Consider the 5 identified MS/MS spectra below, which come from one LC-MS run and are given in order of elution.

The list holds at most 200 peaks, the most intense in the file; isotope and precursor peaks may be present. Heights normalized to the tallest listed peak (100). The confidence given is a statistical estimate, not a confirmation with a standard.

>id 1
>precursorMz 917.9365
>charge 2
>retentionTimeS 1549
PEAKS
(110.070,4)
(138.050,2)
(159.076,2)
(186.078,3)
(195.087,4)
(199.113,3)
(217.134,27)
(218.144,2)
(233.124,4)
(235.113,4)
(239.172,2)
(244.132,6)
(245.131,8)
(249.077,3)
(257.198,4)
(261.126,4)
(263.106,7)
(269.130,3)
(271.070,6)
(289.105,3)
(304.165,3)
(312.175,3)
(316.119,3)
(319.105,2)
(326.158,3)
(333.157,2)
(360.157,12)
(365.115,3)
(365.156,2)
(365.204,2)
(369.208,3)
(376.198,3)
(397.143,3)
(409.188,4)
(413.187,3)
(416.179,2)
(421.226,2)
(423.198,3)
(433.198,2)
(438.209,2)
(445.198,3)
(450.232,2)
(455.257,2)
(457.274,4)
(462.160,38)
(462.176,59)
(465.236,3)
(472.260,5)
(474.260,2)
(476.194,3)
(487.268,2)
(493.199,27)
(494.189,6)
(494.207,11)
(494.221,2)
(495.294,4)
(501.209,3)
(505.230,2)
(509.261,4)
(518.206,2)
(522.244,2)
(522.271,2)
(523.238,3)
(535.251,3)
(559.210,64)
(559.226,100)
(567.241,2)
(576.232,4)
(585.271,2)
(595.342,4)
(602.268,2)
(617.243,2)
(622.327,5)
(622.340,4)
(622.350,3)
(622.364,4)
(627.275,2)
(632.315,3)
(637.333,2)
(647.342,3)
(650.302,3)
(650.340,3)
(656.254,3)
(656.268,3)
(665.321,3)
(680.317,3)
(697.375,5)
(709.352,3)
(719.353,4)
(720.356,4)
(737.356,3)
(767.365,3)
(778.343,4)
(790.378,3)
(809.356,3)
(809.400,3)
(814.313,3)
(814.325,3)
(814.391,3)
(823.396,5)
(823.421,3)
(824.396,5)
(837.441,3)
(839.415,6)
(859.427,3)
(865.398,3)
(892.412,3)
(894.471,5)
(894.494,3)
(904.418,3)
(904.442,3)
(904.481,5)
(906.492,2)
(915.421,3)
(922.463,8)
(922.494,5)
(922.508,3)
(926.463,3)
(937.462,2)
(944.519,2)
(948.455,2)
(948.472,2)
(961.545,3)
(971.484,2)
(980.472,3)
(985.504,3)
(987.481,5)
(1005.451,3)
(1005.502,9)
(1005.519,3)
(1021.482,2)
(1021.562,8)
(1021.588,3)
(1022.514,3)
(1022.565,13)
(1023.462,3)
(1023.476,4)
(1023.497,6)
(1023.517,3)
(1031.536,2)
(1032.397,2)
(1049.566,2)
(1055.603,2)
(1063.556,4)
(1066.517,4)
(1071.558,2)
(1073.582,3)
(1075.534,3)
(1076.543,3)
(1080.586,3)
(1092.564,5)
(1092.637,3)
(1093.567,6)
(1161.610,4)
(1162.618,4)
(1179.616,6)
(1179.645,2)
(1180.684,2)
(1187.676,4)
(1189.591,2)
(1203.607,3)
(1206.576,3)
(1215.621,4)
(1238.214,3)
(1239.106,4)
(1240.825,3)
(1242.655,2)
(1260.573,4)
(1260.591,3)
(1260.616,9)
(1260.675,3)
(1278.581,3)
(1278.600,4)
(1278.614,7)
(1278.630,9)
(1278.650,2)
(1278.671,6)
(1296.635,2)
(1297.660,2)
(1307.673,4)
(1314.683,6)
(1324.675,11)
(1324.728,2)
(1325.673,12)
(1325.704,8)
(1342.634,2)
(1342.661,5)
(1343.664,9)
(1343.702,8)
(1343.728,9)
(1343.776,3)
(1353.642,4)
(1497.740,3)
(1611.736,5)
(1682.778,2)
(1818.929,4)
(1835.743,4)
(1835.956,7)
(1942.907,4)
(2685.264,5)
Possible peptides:
#1 LSGNLHGGSVVASYPFDD (prob. 0.90)
Modifications: none | Molecular formula: C81H119N21O28 | Bond coverage: 7 of 17 | Measured neutral mass: 1833.858 Da | Order not shown by the fragments: L1-H6, G7-S9, P15-D18
Peak identities: 110.070: immonium H, 493.199: y4, 494.207: y4 iso1, 622.327: b6, 656.254: y5, 719.353: b8-NH3, 720.356: b8-NH3 iso1, 809.356: y16-NH3^2+, 814.313: y7, 823.396: b9, 894.471: a10, 904.481: b10-H2O, 922.463: b10, 1021.562: b11, 1075.534: b12-NH3, 1076.543: b12-NH3 iso1, 1092.564: b12, 1093.567: b12 iso1, 1161.610: b13-H2O, 1162.618: b13-H2O iso1, 1179.616: b13, 1324.675: b14-H2O, 1325.673: b14-NH3, 1342.661: b14

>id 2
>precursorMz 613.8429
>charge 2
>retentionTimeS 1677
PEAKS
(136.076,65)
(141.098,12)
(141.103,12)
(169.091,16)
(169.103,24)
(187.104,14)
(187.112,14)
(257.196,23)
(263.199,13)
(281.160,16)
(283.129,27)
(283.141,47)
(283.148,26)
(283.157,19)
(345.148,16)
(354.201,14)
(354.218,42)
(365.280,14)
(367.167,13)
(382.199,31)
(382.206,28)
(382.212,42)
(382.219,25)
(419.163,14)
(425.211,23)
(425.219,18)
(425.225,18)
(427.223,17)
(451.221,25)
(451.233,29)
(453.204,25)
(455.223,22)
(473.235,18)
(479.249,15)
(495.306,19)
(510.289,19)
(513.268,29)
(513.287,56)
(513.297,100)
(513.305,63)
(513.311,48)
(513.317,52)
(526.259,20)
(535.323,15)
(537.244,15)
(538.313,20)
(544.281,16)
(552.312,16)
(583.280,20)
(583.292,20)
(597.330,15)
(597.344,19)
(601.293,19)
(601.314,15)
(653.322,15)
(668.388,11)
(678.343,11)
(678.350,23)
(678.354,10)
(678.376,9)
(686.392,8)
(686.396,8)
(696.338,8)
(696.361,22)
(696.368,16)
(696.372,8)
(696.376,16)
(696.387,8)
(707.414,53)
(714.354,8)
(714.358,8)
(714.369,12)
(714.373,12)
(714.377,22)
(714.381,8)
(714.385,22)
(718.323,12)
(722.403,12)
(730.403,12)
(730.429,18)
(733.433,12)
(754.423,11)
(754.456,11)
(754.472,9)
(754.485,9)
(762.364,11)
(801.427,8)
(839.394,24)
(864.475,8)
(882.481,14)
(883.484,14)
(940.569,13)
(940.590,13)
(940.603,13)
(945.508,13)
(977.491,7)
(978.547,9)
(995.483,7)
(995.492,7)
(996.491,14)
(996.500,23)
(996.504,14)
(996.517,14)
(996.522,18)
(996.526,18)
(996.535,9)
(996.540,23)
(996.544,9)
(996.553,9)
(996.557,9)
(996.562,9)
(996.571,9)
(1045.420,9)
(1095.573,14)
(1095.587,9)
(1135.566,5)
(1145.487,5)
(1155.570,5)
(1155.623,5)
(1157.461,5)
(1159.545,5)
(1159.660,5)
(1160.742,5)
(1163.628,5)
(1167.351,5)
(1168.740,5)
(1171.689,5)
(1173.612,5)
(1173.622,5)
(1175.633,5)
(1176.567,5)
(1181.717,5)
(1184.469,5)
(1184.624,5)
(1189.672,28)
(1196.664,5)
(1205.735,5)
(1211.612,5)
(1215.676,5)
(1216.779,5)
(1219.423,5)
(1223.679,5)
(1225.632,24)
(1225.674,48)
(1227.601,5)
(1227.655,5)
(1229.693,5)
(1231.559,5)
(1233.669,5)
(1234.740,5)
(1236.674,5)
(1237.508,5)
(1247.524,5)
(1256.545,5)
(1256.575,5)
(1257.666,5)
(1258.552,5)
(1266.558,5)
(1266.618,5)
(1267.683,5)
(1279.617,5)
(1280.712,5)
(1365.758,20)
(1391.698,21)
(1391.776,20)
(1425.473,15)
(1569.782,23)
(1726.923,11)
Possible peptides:
#1 ASSVGAAGIPAGGVL (prob. 0.90)
Modifications: none | Molecular formula: C53H91N15O18 | Bond coverage: 8 of 14 | Measured neutral mass: 1225.671 Da | Order not shown by the fragments: S2-A6, P10-A11
Peak identities: 455.223: b6-H2O, 473.235: b6, 513.305: y6, 526.259: b7-H2O, 544.281: b7, 583.280: b8-H2O, 601.293: b8, 696.368: b9-H2O, 714.377: b9, 754.456: y9, 864.475: b11-H2O, 882.481: b11, 883.484: b11 iso1, 996.517: b13, 1095.573: b14, 1155.623: y14

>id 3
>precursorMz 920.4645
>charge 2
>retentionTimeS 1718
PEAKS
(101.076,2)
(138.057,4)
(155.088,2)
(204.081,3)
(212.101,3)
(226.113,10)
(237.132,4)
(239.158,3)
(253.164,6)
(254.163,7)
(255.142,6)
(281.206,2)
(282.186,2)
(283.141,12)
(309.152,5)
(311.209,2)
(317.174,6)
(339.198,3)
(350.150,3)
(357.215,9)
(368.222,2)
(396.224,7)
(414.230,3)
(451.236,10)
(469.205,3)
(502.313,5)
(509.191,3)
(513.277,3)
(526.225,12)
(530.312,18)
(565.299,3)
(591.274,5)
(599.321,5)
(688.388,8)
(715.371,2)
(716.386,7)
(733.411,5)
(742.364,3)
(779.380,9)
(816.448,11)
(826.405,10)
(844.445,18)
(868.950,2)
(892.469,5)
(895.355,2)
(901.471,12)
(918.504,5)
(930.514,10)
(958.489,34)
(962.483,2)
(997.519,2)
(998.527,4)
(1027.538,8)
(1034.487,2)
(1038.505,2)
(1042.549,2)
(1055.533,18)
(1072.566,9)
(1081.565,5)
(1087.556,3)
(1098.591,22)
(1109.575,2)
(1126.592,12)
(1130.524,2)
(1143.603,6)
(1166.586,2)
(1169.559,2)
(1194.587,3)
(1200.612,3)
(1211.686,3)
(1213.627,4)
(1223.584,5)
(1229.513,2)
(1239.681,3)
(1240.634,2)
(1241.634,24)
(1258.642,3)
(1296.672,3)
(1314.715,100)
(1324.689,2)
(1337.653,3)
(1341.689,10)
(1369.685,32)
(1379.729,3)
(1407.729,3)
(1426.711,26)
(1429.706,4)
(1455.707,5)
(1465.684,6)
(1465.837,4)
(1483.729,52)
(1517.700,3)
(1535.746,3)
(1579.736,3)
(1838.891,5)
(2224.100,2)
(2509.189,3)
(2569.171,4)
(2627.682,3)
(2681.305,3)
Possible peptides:
#1 GPQQDPRLYWQGGPALG (prob. 0.99)
Modifications: none | Molecular formula: C83H122N24O24 | Bond coverage: 11 of 16 | Measured neutral mass: 1838.914 Da | Order not shown by the fragments: G1-Q3, P6-R7, P14-A15, L16-G17
Peak identities: 254.163: internal PR, 255.142: a3, 283.141: b3, 350.150: internal YW, 357.215: y4, 414.230: y5, 469.205: internal PQQD, 509.191: b5-NH3, 526.225: b5, 530.312: internal PRLY, 599.321: y7, 715.371: y13^2+, 742.364: b13^2+, 779.380: b7, 826.405: b15^2+, 844.445: internal PRLYWQ, 892.469: b8, 1027.538: a9, 1038.505: b9-NH3, 1055.533: b9, 1200.612: y11-NH3, 1223.584: b10-H2O, 1241.634: b10, 1314.715: y12, 1369.685: b11, 1426.711: b12, 1429.706: y13, 1465.684: b13-H2O, 1483.729: b13

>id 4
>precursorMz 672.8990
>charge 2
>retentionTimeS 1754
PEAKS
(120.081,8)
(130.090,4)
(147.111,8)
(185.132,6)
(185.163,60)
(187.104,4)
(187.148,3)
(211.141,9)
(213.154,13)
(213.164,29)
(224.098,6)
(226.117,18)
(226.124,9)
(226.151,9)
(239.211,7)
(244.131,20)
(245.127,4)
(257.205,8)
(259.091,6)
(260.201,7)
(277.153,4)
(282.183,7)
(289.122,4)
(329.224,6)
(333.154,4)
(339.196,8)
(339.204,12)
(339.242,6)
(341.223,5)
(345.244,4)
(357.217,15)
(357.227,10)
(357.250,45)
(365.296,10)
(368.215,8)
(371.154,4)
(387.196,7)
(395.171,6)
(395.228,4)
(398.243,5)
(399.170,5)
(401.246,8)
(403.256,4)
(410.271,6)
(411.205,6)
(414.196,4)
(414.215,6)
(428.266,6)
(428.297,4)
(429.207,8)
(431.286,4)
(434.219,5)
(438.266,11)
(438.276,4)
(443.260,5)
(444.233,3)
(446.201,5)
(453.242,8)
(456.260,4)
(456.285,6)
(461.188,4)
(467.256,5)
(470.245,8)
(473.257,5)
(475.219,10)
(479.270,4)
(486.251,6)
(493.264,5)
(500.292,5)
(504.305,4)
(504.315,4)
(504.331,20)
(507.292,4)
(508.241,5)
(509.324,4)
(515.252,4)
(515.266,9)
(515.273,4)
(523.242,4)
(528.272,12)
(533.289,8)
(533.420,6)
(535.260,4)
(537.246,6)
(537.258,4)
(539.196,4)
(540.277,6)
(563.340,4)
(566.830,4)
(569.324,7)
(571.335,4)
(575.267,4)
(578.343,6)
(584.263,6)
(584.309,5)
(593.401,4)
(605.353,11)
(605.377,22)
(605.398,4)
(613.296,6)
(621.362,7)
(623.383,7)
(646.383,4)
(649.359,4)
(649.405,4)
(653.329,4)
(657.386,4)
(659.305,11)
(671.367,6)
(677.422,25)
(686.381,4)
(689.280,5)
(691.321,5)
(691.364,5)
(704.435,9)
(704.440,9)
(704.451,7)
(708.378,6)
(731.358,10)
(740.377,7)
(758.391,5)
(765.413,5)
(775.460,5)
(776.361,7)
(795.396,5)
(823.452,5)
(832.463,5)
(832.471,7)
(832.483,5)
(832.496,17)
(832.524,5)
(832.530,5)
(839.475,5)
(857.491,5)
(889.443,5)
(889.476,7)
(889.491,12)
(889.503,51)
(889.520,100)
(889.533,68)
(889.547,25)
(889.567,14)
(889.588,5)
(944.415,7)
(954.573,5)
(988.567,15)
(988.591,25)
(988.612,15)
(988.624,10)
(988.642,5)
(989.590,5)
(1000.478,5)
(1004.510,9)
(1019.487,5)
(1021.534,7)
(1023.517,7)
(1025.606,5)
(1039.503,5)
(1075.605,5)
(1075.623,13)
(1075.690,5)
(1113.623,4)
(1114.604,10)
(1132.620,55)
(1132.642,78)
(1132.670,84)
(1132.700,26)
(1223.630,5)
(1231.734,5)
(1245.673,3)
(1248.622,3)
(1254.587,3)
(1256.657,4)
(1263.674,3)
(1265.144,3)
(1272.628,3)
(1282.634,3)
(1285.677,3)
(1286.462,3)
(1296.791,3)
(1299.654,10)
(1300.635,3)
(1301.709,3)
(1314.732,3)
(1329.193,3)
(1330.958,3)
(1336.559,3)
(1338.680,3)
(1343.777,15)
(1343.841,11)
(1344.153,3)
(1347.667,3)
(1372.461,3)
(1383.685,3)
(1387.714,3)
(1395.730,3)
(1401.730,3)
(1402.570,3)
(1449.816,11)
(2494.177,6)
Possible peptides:
#1 LVGSVGGAVTFPLK (prob. 0.99)
Modifications: none | Molecular formula: C63H105N15O17 | Bond coverage: 12 of 13 | Measured neutral mass: 1343.783 Da | Order not shown by the fragments: G7-A8
Peak identities: 120.081: immonium F, 147.111: y1, 185.163: a2, 213.164: b2, 244.131: internal VGS, 260.201: y2, 339.204: b4-H2O, 339.242: y3-H2O, 357.217: b4, 357.250: y3, 438.266: b5-H2O, 456.285: b5, 504.315: y4, 566.830: y12^2+, 605.377: y5, 704.435: y6, 832.496: y8, 889.520: y9, 988.567: b11, 988.591: y10, 1075.623: y11, 1132.642: y12, 1231.734: y13

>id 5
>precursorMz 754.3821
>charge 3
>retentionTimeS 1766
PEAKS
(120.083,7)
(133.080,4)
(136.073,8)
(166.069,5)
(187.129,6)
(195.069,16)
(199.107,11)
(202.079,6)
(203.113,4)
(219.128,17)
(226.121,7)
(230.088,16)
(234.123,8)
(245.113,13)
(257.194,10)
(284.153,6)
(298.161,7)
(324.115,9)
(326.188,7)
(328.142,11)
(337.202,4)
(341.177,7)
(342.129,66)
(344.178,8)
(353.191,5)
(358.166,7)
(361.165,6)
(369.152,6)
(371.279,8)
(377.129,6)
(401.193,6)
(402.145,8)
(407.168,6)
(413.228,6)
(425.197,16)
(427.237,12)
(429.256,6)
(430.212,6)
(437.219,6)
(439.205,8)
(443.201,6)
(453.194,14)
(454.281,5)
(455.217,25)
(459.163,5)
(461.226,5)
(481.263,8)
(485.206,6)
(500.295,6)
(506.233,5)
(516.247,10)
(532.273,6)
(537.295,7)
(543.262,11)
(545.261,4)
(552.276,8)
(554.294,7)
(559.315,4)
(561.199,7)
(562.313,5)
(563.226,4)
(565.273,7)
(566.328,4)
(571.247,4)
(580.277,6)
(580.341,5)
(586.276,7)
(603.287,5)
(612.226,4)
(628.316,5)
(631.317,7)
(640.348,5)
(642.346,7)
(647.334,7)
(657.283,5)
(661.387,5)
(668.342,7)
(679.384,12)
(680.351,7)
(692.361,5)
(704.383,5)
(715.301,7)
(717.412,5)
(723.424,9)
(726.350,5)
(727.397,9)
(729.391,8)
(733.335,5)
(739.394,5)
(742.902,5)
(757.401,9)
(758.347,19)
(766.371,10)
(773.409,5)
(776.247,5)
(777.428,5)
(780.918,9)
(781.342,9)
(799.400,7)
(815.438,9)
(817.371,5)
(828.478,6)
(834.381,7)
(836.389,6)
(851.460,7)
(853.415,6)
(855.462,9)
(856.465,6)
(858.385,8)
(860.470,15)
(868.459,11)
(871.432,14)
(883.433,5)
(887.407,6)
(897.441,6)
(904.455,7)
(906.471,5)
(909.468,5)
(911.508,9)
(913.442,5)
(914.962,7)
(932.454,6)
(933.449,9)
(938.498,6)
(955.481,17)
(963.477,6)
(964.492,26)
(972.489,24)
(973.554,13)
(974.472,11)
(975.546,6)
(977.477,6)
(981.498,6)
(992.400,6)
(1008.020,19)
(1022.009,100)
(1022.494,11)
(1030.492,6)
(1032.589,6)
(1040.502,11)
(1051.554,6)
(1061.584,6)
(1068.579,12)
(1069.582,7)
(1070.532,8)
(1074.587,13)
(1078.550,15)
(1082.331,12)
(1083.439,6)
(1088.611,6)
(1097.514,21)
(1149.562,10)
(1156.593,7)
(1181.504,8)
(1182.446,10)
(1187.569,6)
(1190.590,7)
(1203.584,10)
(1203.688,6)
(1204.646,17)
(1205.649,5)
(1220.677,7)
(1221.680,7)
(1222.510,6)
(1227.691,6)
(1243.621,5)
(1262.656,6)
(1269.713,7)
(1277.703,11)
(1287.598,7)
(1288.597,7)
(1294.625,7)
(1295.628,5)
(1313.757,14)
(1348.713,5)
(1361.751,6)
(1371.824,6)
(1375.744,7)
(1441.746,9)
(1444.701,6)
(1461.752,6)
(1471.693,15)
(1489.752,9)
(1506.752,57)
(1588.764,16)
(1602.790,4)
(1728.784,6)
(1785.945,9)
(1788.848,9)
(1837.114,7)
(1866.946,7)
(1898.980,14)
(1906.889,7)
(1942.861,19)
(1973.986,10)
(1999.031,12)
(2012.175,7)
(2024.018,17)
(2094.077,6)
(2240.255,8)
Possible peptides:
#1 DPELPDKNMFTINRNTGVIS (prob. 0.99)
Modifications: none | Molecular formula: C97H157N27O33S | Bond coverage: 11 of 19 | Measured neutral mass: 2260.124 Da | Order not shown by the fragments: D1-E3, D6-M9, R14-G17
Peak identities: 120.083: immonium F, 324.115: b3-H2O, 342.129: b3, 455.217: b4, 552.276: b5, 668.342: y12-NH3^2+, 729.391: y7-NH3, 733.335: internal PDKNMF, 758.347: b13^2+, 860.470: y8, 963.477: b17-H2O^2+, 972.489: b17^2+, 973.554: y9, 1022.009: b18^2+, 1074.587: y10, 1078.550: b19^2+, 1187.569: b10, 1204.646: y11-NH3, 1205.649: y11-NH3 iso1, 1221.680: y11, 1288.597: b11

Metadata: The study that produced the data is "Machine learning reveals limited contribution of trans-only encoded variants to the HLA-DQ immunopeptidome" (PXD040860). Biological source: Homo sapiens. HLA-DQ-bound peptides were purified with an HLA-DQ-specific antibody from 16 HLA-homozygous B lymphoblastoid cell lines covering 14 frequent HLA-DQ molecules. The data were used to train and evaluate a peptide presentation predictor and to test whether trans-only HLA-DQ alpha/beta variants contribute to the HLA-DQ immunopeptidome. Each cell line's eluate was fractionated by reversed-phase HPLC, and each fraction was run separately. The sample: run type: fraction series; strain: IHW09043; material: HLA-homozygous B lymphoblastoid cells; medium: RPMI with 15% fetal bovine serum and sodium pyruvate; extract: HLA-DQ-bound peptides (SPVL3 antibody affinity eluate); fraction: RP-HPLC fraction 22. These are peptides measured without any protease digest. For these measurements the instrument was TripleTOF 5600.